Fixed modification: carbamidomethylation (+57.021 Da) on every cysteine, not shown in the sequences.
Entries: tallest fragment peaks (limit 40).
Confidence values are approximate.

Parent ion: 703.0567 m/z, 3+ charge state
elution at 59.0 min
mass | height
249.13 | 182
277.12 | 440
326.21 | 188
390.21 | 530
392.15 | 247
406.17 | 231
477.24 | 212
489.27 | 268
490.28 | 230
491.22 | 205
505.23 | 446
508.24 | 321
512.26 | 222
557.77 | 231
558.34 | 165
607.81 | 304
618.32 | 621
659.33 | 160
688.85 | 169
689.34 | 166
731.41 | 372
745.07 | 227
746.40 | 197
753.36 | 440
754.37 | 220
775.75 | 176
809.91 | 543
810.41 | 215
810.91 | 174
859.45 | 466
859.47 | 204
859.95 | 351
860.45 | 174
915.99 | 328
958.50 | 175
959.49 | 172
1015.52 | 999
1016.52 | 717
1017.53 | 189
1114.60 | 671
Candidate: LYIVLEYVVGGELFSHLR
Assignment confidence: near certain, 99%
Formula: C101H155N23O26 | Error: -1.5 ppm | Bond coverage: 11 of 17 | Neutral mass: 2106.148 Da | Order not fixed by the main ion series: L1-Y2, G11-L13, S15-R18
Matched peaks: 1015.52 [y9], 1016.52 [y9 13C], 1114.60 [y10], 809.91 [y14²⁺], 390.21 [b3], 859.45 [y15²⁺], 753.36 [y13²⁺], 277.12 [b2], 731.41 [b6], 915.99 [y16²⁺], 508.24 [y9²⁺], 607.81 [y11²⁺], 489.27 [b4], 557.77 [y10²⁺], 512.26 [y4], 249.13 [a2], 958.50 [y8], 688.85 [y12²⁺], 659.33 [y5]

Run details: Source organism: Euglena gracilis. Experimental condition: strain: NIES-48; material: cells; treatment: aerobic; medium: nitrogen-free modified Cramer-Myers medium pH 3.5; extract: K-epsilon-GG ubiquitin remnant peptide enrichment; method: timsTOF HT, 60 min gradient, DDA. Enzymatic digestion was performed using trypsin. Fragment tolerance: 0.5 m/z.